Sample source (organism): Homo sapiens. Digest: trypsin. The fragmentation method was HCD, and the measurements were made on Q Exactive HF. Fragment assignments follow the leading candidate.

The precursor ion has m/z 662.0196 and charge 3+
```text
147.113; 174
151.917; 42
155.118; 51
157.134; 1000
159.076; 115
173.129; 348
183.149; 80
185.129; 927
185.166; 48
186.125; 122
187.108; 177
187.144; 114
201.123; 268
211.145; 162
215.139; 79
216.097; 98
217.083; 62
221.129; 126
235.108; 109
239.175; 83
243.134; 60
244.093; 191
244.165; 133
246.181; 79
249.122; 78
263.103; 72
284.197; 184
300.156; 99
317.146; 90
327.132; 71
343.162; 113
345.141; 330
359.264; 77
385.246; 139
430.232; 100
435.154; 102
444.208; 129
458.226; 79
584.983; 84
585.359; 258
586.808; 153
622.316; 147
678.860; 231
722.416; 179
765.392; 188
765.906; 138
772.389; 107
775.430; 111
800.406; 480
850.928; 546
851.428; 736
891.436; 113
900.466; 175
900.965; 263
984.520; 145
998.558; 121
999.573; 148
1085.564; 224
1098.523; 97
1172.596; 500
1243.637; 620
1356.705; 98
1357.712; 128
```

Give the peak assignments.
ion	m/z
a(2)	157.134
b(2)	185.129
y(16)^2+ 13C	851.428
y(11)	1243.637
y(16)^2+	850.928
y(10)	1172.596
y(15)^2+	800.406
internal VT-CO	173.129
internal TGGE	345.141
internal VT	201.123
y(17)^2+ 13C	900.965
y(5)	585.359
y(12)^2+	678.860
y(9)	1085.564
internal GGE	244.093
b(3)	284.197
y(6)	722.416
y(17)^2+	900.466
y(1)	147.113
y(10)^2+	586.808
y(11)^2+	622.316
y(8)	984.520
b(4)	385.246
y(12) 13C	1357.712
internal TF-CO	221.129
internal TG	159.076
internal FD-CO	235.108
internal GEI	300.156
internal TGG	216.097
y(12)	1356.705
internal EI-CO	215.139
y(2)	246.181
internal TF	249.122
y(3)	359.264
internal FD	263.103
internal EI	243.134

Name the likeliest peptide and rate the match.
ALVTGGEIASTFDHPELVK (near certain)

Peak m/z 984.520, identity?
m/z 984.520 is labelled y(8), which refers to the last 8 residues (FDHPELVK), charge 1+.

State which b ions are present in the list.
b2, b3 and b4.

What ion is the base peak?
The peak at m/z 157.134 is assigned to a(2), which represents the first 2 residues (AL), charge 1+, minus CO.